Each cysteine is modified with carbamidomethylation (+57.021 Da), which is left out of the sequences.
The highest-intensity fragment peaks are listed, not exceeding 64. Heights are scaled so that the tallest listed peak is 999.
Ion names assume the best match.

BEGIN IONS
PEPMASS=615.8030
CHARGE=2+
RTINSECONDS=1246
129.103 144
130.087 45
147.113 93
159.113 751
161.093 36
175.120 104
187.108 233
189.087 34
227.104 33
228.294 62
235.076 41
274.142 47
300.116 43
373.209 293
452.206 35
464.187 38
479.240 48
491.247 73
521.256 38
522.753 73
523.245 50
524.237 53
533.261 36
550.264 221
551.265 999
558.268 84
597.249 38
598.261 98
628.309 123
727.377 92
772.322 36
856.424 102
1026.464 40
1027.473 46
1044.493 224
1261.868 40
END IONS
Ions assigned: 147.113 y1+ +K; 491.247 y4+ +NTE; 628.309 y5+ +H; 727.377 y6+ +V; 856.424 y7+ +E; 479.240 y8++ +T; 1044.493 y9+ +S; 522.753 y9++; 187.108 b2+ +SV; 274.142 b3+ +S; 129.103 y1-H2O+; 130.087 y1-NH3+; 1027.473 y9-NH3+; 159.113 a2+; 161.093 internal ST-CO; 189.087 internal ST
Interpretation: SVSTEVHNTEK
Posterior probability: 99%
Mass error: +2.2 ppm
Measured neutral mass: 1229.591 Da
Order taken from the database: S1-V2, N8-E10

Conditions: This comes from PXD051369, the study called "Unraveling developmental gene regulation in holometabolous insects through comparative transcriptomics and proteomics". Sample species: Bombyx mori. Sample conditions: material: whole animal; time: egg, freshly laid (white); stage: egg. The enzyme used for digestion was trypsin. Instrument used: Orbitrap Exploris 480. Fragmentation used: HCD.